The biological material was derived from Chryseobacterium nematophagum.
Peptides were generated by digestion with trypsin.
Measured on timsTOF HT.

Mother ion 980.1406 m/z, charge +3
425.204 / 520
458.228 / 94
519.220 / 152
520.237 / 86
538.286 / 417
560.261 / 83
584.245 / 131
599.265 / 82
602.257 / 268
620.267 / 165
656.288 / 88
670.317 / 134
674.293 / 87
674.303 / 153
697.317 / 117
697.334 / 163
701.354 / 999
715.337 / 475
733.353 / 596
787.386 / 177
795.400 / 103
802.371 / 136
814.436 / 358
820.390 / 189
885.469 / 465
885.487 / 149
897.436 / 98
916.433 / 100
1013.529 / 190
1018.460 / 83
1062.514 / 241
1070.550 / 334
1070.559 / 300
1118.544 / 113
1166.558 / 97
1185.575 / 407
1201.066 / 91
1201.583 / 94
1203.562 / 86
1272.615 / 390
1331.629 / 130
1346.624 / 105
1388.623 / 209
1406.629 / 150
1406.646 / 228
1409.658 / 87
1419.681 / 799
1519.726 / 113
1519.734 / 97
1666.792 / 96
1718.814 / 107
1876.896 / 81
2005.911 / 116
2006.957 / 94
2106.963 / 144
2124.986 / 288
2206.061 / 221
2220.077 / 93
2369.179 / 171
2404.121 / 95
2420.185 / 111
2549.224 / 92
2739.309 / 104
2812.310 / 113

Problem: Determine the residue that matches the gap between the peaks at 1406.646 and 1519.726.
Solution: Gap of 113.080 observed, consistent with residue mass 113.084 for leucine or isoleucine (L/I).

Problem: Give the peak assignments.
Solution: y3 +YDK at 425.204, y4 +L at 538.286, y5 +Y at 701.354, y6 +I at 814.436, y7 +A at 885.469, y8 +Q at 1013.529, y9 +G at 1070.550, y10 +N(deam) at 1185.575, y11 +S at 1272.615, y12 +F at 1419.681, y14²⁺ +GL at 795.400, y15 +E at 1718.814, y17 +GT at 1876.896, y20 +SLE at 2206.061, y22 +TI at 2420.185, b5 at 519.220, b6 +T at 620.267, b7 +I at 733.353, b8 +S at 820.390, b10 +LE at 1062.514, b14 at 1406.646, b15 +L at 1519.726, b16 +F at 1666.792, b21 at 2124.986, y22-H2O²⁺ at 1201.583, y23-H2O at 2549.224, b6-H2O at 602.257, b7-H2O at 715.337, b8-H2O at 802.371, b9-NH3 at 916.433, b12-NH3 at 1203.562, b13-H2O at 1331.629, b14-H2O at 1388.623, b21-H2O at 2106.963

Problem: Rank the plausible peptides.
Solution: EAGNFTISLEGTEGLFSN(deam)GQAIYLYDK
Confidence in the match: 99%

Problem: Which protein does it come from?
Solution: T9SS C-terminal target domain-containing protein (D1632_04965, A0A3M7LFJ5), residues 664 to 690.

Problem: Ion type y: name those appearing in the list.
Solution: y3, y4, y5, y6, y7, y8, y9, y10, y11, y12, y14, y15, y17, y20 and y22.

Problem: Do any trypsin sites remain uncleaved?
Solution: No.